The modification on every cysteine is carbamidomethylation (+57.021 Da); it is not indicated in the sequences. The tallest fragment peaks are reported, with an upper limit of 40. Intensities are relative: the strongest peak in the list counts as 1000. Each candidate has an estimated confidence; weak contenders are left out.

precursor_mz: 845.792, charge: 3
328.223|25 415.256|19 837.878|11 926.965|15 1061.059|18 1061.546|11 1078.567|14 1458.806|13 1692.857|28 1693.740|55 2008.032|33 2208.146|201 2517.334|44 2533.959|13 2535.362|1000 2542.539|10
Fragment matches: y9 at 1078.567 | y18 at 2008.032 | y19++ +L at 1061.059 | y20 +S at 2208.146 | b2 +LK(+86.04) at 328.223 | b3 +S at 415.256 | y9-NH3 at 1061.546 | precursor at 2535.362
Call: LK(+86.04)SLGVSTTFHSLPNLNHELNK
Certainty: low
Precursor neutral mass: 2534.354 Da

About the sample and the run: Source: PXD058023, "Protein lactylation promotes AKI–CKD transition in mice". organism=Mus musculus. Recorded for this sample: material: kidney. Enzymatic digestion was performed using trypsin. Instrument of acquisition: timsTOF Pro. Where isotope peaks gave a fragment's charge, it was converted to its singly charged m/z.